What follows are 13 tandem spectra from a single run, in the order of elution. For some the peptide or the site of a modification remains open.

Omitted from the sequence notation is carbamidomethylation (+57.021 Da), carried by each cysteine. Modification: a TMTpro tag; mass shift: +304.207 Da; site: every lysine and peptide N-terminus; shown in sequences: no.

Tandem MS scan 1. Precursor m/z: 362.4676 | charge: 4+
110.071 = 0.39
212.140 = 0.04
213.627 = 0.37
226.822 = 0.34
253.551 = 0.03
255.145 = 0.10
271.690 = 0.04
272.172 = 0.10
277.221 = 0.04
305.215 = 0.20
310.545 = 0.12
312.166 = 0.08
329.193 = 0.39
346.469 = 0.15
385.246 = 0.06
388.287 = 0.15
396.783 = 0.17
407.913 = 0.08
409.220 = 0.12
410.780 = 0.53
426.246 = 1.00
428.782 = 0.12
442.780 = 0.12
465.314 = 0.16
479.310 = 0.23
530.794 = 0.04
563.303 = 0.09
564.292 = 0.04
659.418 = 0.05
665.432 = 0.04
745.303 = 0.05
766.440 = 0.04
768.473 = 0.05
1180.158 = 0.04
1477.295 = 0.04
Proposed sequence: M[Oxidation]KHPGPR
Estimated probability: 99%
Monoisotopic mass: 1445.8422 Da; Mass error: -0.6 ppm; Explained intensity: 56%; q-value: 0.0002; Protein's organism: Bdellovibrio bacteriovorus; Precursor neutral mass: 1445.841 Da
Fragment annotation: y4 426.246 | y3 329.193 | imm H 110.071 | y4(2+) 213.627 | tag ion 305.215 | parent-64(4+) 346.469 | y4-17 409.220 | b2(2+) 442.780 | y2-17 255.145 | y2 272.172 | y5 563.303 | y3-17 312.166

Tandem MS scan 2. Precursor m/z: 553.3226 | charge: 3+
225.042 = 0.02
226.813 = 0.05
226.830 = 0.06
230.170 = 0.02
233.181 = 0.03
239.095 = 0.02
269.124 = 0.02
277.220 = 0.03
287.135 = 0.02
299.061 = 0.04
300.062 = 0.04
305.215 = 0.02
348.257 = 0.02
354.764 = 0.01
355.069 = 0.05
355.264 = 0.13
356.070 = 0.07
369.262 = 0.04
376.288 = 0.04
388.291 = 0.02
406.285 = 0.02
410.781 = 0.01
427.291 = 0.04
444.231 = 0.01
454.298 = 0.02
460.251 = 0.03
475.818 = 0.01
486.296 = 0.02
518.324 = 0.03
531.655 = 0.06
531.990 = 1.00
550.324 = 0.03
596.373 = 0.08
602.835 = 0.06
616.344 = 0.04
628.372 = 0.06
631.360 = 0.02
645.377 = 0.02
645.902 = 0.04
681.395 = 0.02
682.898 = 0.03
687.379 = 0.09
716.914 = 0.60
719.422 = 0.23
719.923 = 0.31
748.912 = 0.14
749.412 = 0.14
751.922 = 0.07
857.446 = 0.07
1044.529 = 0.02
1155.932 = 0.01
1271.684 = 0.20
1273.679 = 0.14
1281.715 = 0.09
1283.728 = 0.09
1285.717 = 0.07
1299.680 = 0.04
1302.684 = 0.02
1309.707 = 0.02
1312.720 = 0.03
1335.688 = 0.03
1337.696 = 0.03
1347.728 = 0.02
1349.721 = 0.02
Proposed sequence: KM[Oxidation]SAGVGVER
Estimated probability: 90%
Monoisotopic mass: 1656.9478 Da; Mass error: -1.1 ppm; Explained intensity: 29%; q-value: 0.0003; Protein's organism: Bdellovibrio bacteriovorus; Precursor neutral mass: 1656.946 Da
Fragment annotation: parent-64(3+) 531.990 | y7 687.379 | y9-64 857.446 | b7(2+) 628.372 | b1(2+) 369.262 | y6 616.344 | y4 460.251 | b5(2+) 550.324 | tag ion 305.215 | y2-17 287.135 | b3(2+) 486.296

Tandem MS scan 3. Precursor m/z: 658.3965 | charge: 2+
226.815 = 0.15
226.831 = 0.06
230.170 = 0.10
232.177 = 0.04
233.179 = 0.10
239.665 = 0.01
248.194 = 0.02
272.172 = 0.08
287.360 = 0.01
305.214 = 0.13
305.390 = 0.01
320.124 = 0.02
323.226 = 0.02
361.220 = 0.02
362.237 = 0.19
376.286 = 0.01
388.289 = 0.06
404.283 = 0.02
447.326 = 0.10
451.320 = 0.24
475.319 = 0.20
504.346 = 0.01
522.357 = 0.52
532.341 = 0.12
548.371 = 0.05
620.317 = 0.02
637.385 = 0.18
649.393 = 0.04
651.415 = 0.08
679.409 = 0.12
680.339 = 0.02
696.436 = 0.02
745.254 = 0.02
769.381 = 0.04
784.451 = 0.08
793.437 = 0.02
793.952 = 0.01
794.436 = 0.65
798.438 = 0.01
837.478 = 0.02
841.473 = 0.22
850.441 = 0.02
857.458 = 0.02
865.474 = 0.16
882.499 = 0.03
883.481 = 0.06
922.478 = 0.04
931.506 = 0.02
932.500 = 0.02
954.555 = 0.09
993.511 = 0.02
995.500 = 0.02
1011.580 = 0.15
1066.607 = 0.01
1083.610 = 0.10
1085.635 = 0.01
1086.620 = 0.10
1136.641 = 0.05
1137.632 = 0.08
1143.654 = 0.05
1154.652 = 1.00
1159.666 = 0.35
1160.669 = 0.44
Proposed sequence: GLGFDAK
Estimated probability: 99%
Monoisotopic mass: 1314.7793 Da; Mass error: -0.6 ppm; Explained intensity: 47%; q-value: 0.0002; Protein's organism: Bdellovibrio bacteriovorus; Precursor neutral mass: 1314.778 Da
Fragment annotation: b5 794.436 | y2 522.357 | y1 451.320 | y5 841.473 | b2 475.319 | b1 362.237 | y3 637.385 | b6 865.474 | tag ion 305.214 | b4 679.409 | b3 532.341 | a2 447.326 | y6 954.555 | a4 651.415 | y4 784.451 | parent-18(2+) 649.393 | a6 837.478 | int GFD 320.124 | a3 504.346

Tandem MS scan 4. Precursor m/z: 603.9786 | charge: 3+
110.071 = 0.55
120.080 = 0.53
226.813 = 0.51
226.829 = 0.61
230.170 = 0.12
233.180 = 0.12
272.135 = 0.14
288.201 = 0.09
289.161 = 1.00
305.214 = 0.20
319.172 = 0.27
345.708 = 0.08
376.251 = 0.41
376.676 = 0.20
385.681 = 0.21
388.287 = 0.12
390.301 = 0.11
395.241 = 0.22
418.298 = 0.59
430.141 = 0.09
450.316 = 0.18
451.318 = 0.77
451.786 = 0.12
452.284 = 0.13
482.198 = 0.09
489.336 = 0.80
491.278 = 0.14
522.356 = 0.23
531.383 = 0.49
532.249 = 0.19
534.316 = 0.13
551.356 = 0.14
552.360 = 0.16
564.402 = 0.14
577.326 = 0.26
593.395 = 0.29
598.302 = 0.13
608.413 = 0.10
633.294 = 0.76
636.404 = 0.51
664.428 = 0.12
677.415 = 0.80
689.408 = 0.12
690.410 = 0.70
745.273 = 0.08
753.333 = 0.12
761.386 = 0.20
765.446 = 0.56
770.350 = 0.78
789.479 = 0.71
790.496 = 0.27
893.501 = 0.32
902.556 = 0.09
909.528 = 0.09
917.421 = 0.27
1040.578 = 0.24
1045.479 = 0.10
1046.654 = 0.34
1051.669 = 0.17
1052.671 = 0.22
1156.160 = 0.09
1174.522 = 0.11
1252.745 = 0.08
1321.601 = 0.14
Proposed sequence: ALFEQFHTQDNR
Estimated probability: 99%
Monoisotopic mass: 1808.9130 Da; Mass error: +0.5 ppm; Explained intensity: 46%; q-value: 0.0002; Protein's organism: Bdellovibrio bacteriovorus; Precursor neutral mass: 1808.914 Da
Fragment annotation: y2 289.161 | b2 489.336 | y6 770.350 | y5 633.294 | b4 765.446 | imm H 110.071 | imm F 120.080 | b3 636.404 | b1 376.251 | b5 893.501 | y7 917.421 | b6 1040.578 | y6(2+) 385.681 | b10(2+) 761.386 | y6-18(2+) 376.676 | tag ion 305.214 | y4 532.249 | y10 1321.601 | y2-17 272.135 | parent-17(3+) 598.302 | y6-17 753.333 | y9 1174.522 | a3 608.413 | y8 1045.479 | int HTQD 482.198
Further peaks fit a co-eluting peptide: SAGGIVLTGSAAAK, charge 3, m/z 604.37; its peaks: y1 451.318 | y2 522.356 | b4 577.326 | y3 593.395 | y4 664.428 | b5 690.410 | b6 789.479 | b7 902.556 | y7 909.528

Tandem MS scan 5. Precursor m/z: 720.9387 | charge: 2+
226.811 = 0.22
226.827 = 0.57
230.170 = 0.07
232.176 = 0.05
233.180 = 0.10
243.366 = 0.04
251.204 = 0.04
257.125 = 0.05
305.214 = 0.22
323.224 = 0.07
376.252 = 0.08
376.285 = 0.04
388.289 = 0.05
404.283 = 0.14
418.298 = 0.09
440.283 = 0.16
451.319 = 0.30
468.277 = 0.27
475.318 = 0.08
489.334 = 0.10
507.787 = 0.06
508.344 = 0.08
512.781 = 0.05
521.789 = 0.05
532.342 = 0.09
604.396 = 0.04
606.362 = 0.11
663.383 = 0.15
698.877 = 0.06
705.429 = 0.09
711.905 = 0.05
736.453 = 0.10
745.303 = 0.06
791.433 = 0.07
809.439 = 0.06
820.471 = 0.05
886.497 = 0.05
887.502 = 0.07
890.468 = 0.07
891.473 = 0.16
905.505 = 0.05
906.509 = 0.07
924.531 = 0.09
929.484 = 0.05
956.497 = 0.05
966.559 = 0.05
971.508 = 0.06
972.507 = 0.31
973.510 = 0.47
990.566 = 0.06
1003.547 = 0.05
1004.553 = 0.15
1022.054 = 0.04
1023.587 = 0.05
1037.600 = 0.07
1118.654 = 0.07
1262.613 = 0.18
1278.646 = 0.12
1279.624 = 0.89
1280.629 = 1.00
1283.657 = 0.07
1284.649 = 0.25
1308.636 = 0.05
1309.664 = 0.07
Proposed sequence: VAMVGEVK
Estimated probability: 90%
Monoisotopic mass: 1439.8667 Da; Mass error: -2.7 ppm; Explained intensity: 15%; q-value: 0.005; Protein's organism: Bdellovibrio bacteriovorus; Precursor neutral mass: 1439.863 Da
Fragment annotation: y1 451.319 | tag ion 305.214 | b1 404.283 | b3 606.362 | y4 736.453 | b4 705.429 | b2 475.318 | y7 1037.600 | b7 990.566 | y6 966.559 | a1 376.285

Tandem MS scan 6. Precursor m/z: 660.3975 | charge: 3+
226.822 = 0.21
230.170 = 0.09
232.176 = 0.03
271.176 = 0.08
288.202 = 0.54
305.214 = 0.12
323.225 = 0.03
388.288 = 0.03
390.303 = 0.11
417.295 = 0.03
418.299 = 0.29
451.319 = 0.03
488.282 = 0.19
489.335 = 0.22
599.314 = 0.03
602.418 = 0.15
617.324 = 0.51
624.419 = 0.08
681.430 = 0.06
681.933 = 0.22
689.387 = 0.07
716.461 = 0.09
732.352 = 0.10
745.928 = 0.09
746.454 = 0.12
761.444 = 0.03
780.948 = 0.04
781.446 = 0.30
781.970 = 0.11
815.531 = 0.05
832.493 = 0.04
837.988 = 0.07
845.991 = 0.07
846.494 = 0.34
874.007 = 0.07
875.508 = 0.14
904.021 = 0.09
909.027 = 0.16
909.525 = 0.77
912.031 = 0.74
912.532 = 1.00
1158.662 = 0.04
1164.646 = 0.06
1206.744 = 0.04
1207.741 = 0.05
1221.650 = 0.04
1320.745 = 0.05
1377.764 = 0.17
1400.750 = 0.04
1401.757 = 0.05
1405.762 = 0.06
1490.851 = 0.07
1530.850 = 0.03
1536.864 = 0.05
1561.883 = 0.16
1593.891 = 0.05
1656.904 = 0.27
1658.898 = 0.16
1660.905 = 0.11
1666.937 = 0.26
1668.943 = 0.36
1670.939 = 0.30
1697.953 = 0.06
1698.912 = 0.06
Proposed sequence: IALGGVKDEAEIR
Estimated probability: 99%
Monoisotopic mass: 1978.1708 Da; Mass error: -0.1 ppm; Explained intensity: 43%; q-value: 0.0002; Protein's organism: Bdellovibrio bacteriovorus; Precursor neutral mass: 1978.171 Da
Fragment annotation: y2 288.202 | y5 617.324 | b11(2+) 846.494 | y12(2+) 781.446 | b1 418.299 | b2 489.335 | b8(2+) 681.933 | y4 488.282 | y10 1377.764 | y12 1561.883 | b3 602.418 | b9(2+) 746.454 | tag ion 305.214 | a1 390.303 | b10(2+) 781.970 | y6 732.352 | y11(2+) 745.928 | b5 716.461 | b7(2+) 624.419 | y2-17 271.176 | y11 1490.851 | y10(2+) 689.387 | b11-17(2+) 837.988 | y7 1164.646 | y9 1320.745 | b6 815.531 | y5-18 599.314

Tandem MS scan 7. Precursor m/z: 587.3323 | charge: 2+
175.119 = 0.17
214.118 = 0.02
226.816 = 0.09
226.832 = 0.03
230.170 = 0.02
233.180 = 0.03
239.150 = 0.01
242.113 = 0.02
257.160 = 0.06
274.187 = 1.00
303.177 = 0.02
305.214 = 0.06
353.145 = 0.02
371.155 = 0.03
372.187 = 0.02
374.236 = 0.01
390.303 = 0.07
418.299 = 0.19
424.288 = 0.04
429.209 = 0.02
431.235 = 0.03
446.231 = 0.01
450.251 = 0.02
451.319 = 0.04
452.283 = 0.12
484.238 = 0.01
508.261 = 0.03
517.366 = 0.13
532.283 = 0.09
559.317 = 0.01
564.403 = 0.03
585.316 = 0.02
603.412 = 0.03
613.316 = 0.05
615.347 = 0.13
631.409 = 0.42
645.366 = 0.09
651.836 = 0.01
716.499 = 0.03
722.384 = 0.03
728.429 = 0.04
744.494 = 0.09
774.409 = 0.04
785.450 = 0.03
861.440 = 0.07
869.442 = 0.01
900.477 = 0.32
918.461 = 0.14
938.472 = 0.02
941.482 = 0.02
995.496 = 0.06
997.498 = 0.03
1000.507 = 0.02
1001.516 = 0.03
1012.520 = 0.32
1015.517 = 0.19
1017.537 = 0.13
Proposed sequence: FYIGDVR
Estimated probability: 99%
Monoisotopic mass: 1172.6514 Da; Mass error: -1.2 ppm; Explained intensity: 43%; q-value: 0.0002; Protein's organism: Bdellovibrio bacteriovorus; Precursor neutral mass: 1172.650 Da
Fragment annotation: y2 274.187 | b5 900.477 | y1 175.119 | b2 615.347 | b1 452.283 | y2-17 257.160 | tag ion 305.214 | b3 728.429 | a1 424.288 | b4 785.450 | y6 722.384 | y4-17 429.209 | y3-17 372.187 | y5 559.317 | y4 446.231
Further peaks fit a co-eluting peptide: IVNLPGSEITQQR, charge 3, m/z 587.01; its peaks: y2 303.177 | y3 431.235 | b2 517.366 | y4 532.283 | b3 631.409 | y5 645.366 | b4 744.494 | y6 774.409 | y7 861.440 | y8 918.461 | y9 1015.517

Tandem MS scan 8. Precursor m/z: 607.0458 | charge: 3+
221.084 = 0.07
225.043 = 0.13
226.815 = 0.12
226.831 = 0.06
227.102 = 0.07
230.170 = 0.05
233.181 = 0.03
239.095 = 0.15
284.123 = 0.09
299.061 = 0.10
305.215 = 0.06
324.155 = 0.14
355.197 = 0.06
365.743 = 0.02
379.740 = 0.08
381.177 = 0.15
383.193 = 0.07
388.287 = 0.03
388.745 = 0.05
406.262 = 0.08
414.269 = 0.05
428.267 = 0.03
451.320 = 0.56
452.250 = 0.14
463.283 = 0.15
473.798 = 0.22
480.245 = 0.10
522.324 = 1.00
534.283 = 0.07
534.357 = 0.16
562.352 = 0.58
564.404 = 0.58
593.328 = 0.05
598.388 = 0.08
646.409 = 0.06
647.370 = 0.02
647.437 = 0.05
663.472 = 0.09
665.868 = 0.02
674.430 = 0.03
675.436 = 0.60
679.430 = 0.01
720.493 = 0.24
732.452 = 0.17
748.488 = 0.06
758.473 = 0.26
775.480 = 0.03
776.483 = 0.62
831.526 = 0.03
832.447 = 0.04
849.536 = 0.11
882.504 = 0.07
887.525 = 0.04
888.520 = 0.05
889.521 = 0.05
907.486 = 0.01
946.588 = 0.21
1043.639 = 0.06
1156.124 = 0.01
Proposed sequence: TGVLTPPEGVLK
Estimated probability: 99%
Monoisotopic mass: 1818.1112 Da; Mass error: +2.4 ppm; Explained intensity: 77%; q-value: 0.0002; Protein's organism: Bdellovibrio bacteriovorus; Precursor neutral mass: 1818.116 Da
Fragment annotation: y7(2+) 522.324 | b5 776.483 | b4 675.436 | y2 564.404 | b3 562.352 | y1 451.320 | b5-18 758.473 | y4 720.493 | y6(2+) 473.798 | y6 946.588 | a3 534.357 | int PPEG 381.177 | b2 463.283 | int PPE 324.155 | y5 849.536 | int PPEGV 480.245 | y3 663.472 | int PEG 284.123 | b1 406.262 | int PE 227.102 | int PEGV 383.193 | y7 1043.639 | a5 748.488 | tag ion 305.215 | int PPEGVL 593.328 | a4 647.437 | y5-18 831.526

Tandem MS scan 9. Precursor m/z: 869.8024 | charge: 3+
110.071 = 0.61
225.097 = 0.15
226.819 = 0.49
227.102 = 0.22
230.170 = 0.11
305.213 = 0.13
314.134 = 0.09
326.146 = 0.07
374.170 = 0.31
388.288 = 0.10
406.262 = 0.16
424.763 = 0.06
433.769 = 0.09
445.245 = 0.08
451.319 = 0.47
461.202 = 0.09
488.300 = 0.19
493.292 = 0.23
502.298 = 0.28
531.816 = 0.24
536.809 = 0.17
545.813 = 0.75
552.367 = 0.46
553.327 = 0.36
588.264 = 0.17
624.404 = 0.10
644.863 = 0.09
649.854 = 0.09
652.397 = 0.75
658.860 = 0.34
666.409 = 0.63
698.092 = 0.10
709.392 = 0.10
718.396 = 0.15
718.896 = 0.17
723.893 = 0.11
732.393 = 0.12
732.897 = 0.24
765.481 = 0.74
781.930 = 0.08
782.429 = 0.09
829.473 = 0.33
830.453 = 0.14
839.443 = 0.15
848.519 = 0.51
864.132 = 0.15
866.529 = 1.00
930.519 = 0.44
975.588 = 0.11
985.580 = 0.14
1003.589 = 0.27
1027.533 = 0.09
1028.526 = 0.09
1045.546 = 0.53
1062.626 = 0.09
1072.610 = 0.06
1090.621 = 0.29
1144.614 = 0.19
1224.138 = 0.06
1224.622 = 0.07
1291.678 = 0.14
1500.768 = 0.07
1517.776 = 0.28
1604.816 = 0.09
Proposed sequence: TFVLTHSPEFVDTYNTK
Estimated probability: 99%
Monoisotopic mass: 2606.3877 Da; Mass error: -0.9 ppm; Explained intensity: 83%; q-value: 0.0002; Protein's organism: Bdellovibrio bacteriovorus; Precursor neutral mass: 2606.385 Da
Fragment annotation: b5 866.529 | b3 652.397 | b7(2+) 545.813 | b4 765.481 | y3 666.409 | imm H 110.071 | y6 1045.546 | b5-18 848.519 | y1 451.319 | y2 552.367 | y5 930.519 | b2 553.327 | b9(2+) 658.860 | y4 829.473 | int PEF 374.170 | b7 1090.621 | y10 1517.776 | b6(2+) 502.298 | b6 1003.589 | b6-18(2+) 493.292 | int PE 227.102 | y7 1144.614 | b7-18(2+) 536.809 | int PEFVD 588.264 | b1 406.262 | b12(2+) 839.443 | parent-17(3+) 864.132 | int HS 225.097 | y8 1291.678 | b6-18 985.580 | tag ion 305.213 | b10(2+) 732.393 | a6 975.588 | a3 624.404 | b9-18(2+) 649.854 | b11(2+) M+1 782.429 | b15(2+) 1028.526 | int SPEF 461.202 | y11 1604.816 | int SPE 314.134 | a7 1062.626 | y6-18 1027.533 | b11(2+) 781.930 | int THS 326.146 | b7-18 1072.610

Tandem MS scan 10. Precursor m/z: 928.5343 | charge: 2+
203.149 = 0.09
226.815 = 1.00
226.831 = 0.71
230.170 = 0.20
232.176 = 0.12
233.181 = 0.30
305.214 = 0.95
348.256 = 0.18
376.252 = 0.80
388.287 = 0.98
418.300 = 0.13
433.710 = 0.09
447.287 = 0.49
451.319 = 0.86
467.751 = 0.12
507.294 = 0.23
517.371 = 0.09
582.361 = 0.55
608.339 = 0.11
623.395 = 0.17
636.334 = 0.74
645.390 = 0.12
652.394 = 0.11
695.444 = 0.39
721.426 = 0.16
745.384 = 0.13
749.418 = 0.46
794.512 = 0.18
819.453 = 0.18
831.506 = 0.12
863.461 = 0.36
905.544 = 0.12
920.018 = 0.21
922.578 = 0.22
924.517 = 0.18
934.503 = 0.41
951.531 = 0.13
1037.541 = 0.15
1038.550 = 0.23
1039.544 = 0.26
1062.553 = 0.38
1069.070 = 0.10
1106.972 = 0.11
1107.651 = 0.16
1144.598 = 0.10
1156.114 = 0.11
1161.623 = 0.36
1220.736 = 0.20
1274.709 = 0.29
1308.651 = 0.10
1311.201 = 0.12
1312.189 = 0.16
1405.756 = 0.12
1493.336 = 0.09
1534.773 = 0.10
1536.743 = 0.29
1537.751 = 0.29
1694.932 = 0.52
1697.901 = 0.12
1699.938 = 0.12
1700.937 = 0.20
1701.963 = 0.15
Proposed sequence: AMEINAQVIMK
Estimated probability: 99%
Monoisotopic mass: 1855.0557 Da; Mass error: -0.9 ppm; Explained intensity: 50%; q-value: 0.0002; Protein's organism: Bdellovibrio bacteriovorus; Precursor neutral mass: 1855.054 Da
Fragment annotation: tag ion 305.214 | y1 451.319 | b1 376.252 | b3 636.334 | y2 582.361 | b4 749.418 | b6 934.503 | y3 695.444 | b7 1062.553 | b5 863.461 | b8 1161.623 | b9 1274.709 | b2 507.294 | y5 922.578 | parent-17(2+) 920.018 | y8 1220.736 | y4 794.512 | a1 348.256 | a4 721.426 | y7 1107.651 | y5-17 905.544 | b10 1405.756 | a3 608.339 | b8-17 1144.598

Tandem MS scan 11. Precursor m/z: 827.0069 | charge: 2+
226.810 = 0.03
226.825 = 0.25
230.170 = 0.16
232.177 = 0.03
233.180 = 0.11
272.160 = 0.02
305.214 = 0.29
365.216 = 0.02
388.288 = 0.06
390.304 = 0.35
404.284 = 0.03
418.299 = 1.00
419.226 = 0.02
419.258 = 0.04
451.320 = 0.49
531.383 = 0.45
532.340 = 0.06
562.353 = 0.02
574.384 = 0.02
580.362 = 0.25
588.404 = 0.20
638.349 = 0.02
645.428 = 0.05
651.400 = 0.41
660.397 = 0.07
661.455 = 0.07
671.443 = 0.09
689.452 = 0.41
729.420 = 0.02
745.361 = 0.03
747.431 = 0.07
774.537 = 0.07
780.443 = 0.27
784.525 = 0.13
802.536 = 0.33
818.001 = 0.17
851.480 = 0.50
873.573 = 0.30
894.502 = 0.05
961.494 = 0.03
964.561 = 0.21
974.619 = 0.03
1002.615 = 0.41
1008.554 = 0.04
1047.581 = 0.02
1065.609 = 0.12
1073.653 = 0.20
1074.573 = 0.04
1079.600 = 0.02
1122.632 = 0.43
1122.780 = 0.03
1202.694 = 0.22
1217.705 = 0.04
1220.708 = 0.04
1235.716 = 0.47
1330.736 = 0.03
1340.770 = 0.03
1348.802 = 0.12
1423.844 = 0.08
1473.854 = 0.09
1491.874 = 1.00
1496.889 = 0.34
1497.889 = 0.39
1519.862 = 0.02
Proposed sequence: ILGTIAEAEK
Estimated probability: 99%
Monoisotopic mass: 1652.0006 Da; Mass error: -0.8 ppm; Explained intensity: 70%; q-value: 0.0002; Protein's organism: Bdellovibrio bacteriovorus; Precursor neutral mass: 1651.999 Da
Fragment annotation: b1 418.299 | y5 851.480 | y1 451.320 | y9 1235.716 | b2 531.383 | y8 1122.632 | y3 651.400 | b4 689.452 | b7 1002.615 | a1 390.304 | b5 802.536 | b6 873.573 | tag ion 305.214 | y4 780.443 | y2 580.362 | b9 1202.694 | y6 964.561 | b8 1073.653 | b3 588.404 | parent-18(2+) 818.001 | b5-18 784.525 | y7 1065.609 | b4-18 671.443 | a5 774.537 | a4 661.455 | y9-18 1217.705 | a7 974.619 | int LGT 272.160 | y2-18 562.353

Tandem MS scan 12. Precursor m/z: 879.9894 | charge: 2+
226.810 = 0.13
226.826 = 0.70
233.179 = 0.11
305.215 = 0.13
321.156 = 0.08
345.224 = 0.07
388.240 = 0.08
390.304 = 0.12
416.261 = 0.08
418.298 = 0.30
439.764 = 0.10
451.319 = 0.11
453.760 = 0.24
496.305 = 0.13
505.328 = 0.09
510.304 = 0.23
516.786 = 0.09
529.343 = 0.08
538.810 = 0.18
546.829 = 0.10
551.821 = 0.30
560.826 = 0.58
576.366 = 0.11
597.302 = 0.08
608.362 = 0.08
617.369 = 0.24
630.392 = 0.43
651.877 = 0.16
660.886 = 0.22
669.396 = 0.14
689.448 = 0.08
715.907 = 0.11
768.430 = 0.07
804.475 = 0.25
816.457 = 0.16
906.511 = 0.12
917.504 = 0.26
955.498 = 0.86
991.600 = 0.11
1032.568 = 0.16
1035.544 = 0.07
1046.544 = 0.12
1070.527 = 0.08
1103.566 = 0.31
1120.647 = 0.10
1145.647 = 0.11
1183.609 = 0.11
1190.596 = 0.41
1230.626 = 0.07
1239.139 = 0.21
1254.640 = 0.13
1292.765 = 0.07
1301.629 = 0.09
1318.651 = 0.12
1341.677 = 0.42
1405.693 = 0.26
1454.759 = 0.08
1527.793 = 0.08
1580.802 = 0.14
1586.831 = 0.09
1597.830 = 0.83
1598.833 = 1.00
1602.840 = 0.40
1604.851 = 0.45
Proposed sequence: LSALDNGGIYLYR
Estimated probability: 99%
Monoisotopic mass: 1757.9637 Da; Mass error: +0.3 ppm; Explained intensity: 23%; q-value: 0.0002; Protein's organism: Bdellovibrio bacteriovorus; Precursor neutral mass: 1757.964 Da
Fragment annotation: y8 955.498 | y12 1341.677 | b1 418.298 | b5 804.475 | b8 1032.568 | tag ion 305.215 | y11 1254.640 | a1 390.304 | b3 576.366 | y10 1183.609 | b9 1145.647 | b2 505.328 | y9 1070.527 | y4-17 597.302 | y2-17 321.156 | b4 689.448

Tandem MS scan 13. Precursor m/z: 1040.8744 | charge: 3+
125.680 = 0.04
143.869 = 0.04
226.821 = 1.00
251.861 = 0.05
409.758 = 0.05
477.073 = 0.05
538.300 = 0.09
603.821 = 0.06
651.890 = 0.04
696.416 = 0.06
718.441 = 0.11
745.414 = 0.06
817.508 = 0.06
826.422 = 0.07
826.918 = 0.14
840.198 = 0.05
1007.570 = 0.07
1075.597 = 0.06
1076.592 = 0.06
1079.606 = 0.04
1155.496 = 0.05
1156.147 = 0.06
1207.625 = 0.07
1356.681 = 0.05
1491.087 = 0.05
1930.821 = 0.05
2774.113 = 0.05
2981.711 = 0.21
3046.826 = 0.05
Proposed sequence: VNTVVEEMLM[Oxidation]NAIYDAPVDSTGK
Estimated probability: 75%
Also possible: VNTVVEEM[Oxidation]LMNAIYDAPVDSTGK (prob. 10%)
Localization is not certain.
Protein's organism: Bdellovibrio bacteriovorus; Precursor neutral mass: 3119.601 Da
Fragment annotation (best match): b4 718.441 | y7 1007.570 | b5 817.508 | b7 M+1 1076.592 | y4 696.416 | b7 1075.597 | y10 1356.681

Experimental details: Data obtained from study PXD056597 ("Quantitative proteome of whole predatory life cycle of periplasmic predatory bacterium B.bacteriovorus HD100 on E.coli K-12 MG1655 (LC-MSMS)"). The origin of the sample is Bdellovibrio bacteriovorus HD100. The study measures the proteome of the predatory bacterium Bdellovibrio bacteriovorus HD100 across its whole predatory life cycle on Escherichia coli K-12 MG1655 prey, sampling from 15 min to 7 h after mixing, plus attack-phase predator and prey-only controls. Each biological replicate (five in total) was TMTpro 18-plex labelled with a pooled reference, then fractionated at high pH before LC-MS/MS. Sample details: strain: HD100 and K-12 MG1655; material: cell pellet; genotype: wild type; medium: Ca/HEPES buffer. The digest was prepared with trypsin. Instrument | Orbitrap Fusion Lumos.